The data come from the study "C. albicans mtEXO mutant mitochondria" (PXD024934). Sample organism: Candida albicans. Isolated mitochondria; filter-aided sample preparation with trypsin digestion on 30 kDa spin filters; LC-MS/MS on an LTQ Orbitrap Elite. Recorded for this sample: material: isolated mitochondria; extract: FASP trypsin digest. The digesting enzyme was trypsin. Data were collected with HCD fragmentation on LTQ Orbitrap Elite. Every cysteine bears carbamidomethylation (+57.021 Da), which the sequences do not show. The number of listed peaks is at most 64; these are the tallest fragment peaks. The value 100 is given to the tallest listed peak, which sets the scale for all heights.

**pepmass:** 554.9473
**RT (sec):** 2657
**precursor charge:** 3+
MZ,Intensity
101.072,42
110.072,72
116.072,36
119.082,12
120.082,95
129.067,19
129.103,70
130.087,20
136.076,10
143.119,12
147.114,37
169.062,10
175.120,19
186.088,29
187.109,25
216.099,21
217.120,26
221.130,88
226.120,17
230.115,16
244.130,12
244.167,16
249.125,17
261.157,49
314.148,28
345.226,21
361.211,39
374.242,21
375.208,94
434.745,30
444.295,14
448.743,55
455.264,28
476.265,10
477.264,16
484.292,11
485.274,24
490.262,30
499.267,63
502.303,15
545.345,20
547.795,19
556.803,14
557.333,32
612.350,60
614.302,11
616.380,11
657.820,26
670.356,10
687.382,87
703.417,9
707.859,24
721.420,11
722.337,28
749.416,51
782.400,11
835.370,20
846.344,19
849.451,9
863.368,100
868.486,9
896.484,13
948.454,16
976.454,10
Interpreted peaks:
* 147.114 = y1+ +K
* 261.157 = y2+ +N
* 374.242 = y3+ +L
* 502.303 = y4+ +Q
* 687.382 = y6+ +GQ
* 707.859 = y13++
* 249.125 = b2+ +TF
* 863.368 = b8+
* 976.454 = b9+ +I
* 129.103 = y1-H2O+
* 130.087 = y1-NH3+
* 244.130 = y2-NH3+
* 484.292 = y4-H2O+
* 485.274 = y4-NH3+
* 670.356 = y6-NH3+
* 846.344 = b8-NH3+
* 221.130 = a2+
* 835.370 = a8+
* 948.454 = a9+
* 314.148 = int. GQQ
* 101.072 = imm(Q)
* 120.082 = imm(F)
Leading candidate: TFDRDNGGIGQQLNK
How sure: 0.99
Lower-ranked matches: nothing close
Molecular formula: C69H111N23O25 | Calculated mass: 1661.8121 Da | Mass error: +4.8 ppm | Cleavages seen: 7 of 14 | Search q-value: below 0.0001 | Protein match: Uncharacterized protein (NUO4, Q5A785) | Location: 102-116 | Protein's organism: Candida albicans | Residues whose order the peaks leave open: T1-F2, D3-G8, G10-Q11